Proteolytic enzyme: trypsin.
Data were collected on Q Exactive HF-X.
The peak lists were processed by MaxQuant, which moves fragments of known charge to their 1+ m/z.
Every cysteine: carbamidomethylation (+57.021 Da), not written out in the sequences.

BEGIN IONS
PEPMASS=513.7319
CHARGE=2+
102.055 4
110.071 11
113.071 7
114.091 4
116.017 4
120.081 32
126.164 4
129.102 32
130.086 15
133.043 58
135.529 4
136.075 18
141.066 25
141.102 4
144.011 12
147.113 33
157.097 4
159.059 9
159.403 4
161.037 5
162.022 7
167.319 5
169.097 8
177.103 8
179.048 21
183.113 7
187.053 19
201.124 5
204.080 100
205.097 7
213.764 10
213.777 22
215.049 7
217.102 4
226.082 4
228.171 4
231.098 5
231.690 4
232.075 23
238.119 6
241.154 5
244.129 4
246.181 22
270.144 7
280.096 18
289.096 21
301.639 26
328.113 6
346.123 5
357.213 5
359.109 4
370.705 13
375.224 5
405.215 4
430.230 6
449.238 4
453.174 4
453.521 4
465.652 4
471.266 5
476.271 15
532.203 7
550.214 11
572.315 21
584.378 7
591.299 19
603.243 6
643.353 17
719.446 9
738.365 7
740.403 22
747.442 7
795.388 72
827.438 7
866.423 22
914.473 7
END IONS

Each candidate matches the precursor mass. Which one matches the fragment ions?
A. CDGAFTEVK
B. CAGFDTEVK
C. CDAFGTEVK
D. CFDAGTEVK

Answer: B

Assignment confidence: 0.99
Matched peaks: 102.055 Imm-E, 120.081 Imm-F, 129.102 y1-H2O, 130.086 y1-NH3, 133.043 a1, 147.113 y1, 177.103 internal-GF-CO, 204.080 a2, 205.097 internal-GF, 228.171 y2-H2O, 231.098 internal-TE, 232.075 b2, 246.181 y2, 289.096 b3, 328.113 internal-DTE-H2O, 346.123 internal-DTE, 357.213 y3-H2O, 375.224 y3, 476.271 y4, 591.299 y5, 738.365 y6, 795.388 y7, 866.423 y8